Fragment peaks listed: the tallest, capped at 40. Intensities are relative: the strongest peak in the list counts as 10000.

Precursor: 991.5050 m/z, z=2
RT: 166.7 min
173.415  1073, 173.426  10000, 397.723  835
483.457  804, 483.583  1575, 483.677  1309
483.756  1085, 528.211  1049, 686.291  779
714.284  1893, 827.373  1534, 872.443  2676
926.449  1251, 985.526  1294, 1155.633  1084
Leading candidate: (-17.03)-QFGPDWIVAIGGGSPIDAAK (confidence 90%)
Chemical formula: C92H136N22O27
Calculated monoisotopic mass: 1980.9945 Da
Precursor mass error: +0.5 ppm
Cleavages seen: 6 of 19
Precursor neutral mass: 1980.995 Da
Assigned peaks:
872.443: y10
985.526: y11
1155.633: y13
528.211: b5
714.284: b6
827.373: b7
926.449: b8
686.291: a6

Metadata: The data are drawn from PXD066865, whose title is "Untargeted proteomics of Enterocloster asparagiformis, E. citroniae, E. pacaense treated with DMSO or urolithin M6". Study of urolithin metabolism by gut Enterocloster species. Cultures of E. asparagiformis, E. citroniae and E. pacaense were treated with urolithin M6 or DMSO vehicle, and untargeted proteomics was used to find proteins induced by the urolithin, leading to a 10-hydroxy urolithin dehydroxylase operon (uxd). The sample: material: cell lysate; treatment: vehicle (DMSO); time: 4 h. Digested with trypsin. MS/MS acquired on Orbitrap Fusion.